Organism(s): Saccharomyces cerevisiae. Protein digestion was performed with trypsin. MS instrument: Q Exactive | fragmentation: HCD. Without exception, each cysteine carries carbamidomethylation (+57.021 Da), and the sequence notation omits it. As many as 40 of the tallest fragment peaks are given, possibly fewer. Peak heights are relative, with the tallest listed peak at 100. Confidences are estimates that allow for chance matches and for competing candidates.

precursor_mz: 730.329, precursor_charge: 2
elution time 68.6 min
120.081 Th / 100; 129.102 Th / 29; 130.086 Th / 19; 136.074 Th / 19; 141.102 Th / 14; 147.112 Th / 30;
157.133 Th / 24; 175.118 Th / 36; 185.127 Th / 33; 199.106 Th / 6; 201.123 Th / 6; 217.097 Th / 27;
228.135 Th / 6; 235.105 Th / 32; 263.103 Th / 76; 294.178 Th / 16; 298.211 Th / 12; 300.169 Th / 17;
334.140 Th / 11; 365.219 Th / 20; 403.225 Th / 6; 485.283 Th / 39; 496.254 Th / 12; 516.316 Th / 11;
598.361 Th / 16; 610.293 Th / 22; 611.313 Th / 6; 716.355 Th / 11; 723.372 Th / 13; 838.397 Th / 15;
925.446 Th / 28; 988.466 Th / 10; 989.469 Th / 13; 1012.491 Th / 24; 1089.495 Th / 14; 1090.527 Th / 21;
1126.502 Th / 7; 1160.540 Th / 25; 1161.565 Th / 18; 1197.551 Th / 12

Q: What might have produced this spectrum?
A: FDANSSDINMAFK [99%]

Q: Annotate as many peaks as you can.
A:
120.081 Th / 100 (immonium F); 129.102 Th / 29 (y(1)-H2O); 130.086 Th / 19 (y(1)-NH3); 136.074 Th / 19 (unknown); 141.102 Th / 14 (unknown); 147.112 Th / 30 (y(1));
157.133 Th / 24 (unknown); 175.118 Th / 36 (unknown); 185.127 Th / 33 (unknown); 199.106 Th / 6 (unknown); 201.123 Th / 6 (unknown); 217.097 Th / 27 (unknown);
228.135 Th / 6 (internal-IN); 235.105 Th / 32 (a(2)); 263.103 Th / 76 (b(2)); 294.178 Th / 16 (y(2)); 298.211 Th / 12 (unknown); 300.169 Th / 17 (unknown);
334.140 Th / 11 (b(3)); 365.219 Th / 20 (y(3)); 403.225 Th / 6 (unknown); 485.283 Th / 39 (unknown); 496.254 Th / 12 (y(4)); 516.316 Th / 11 (unknown);
598.361 Th / 16 (unknown); 610.293 Th / 22 (y(5)); 611.313 Th / 6 (unknown); 716.355 Th / 11 (unknown); 723.372 Th / 13 (y(6)); 838.397 Th / 15 (y(7));
925.446 Th / 28 (y(8)); 988.466 Th / 10 (unknown); 989.469 Th / 13 (unknown); 1012.491 Th / 24 (y(9)); 1089.495 Th / 14 (unknown); 1090.527 Th / 21 (unknown);
1126.502 Th / 7 (y(10)); 1160.540 Th / 25 (unknown); 1161.565 Th / 18 (unknown); 1197.551 Th / 12 (y(11))

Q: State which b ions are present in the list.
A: b2 and b3.

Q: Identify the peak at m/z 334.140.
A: The peak at m/z 334.140 belongs to b(3), i.e. the first 3 residues (FDA), charge 1+.

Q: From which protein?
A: Importin beta SMX1 (SXM1, Q04175), residues 416 to 428.